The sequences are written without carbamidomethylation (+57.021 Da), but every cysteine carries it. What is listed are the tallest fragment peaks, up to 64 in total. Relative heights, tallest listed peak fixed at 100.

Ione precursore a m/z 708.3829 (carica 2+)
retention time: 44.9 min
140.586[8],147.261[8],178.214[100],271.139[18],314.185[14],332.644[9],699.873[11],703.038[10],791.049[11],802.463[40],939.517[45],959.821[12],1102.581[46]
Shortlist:
1. AK[GG]YHGNVMLLR	0.90
Elemental formula: C62H102N20O16S; Monoisotopic mass: 1414.7503 Da; Precursor error: +0.6 ppm; Intensity explained: 53%; Backbone bonds with an ion: 3 of 10; Residues whose order the peaks leave open: A1-K2, G5-R11
Matched peaks: GNV internal 271.139, b2 314.185, p-NH3++ 699.873, y7 802.463, y8 939.517, y9 1102.581

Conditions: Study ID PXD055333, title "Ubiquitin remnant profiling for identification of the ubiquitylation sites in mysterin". Derived from Homo sapiens. Recorded for this sample: strain: HEK293T; material: cells; genotype: mysterin RING finger mutant (H4014N) overexpression; extract: K-ε-GG ubiquitin remnant peptide enrichment. Proteins were subjected to digestion with trypsin. How were the spectra acquired? On Orbitrap Fusion Lumos, using HCD.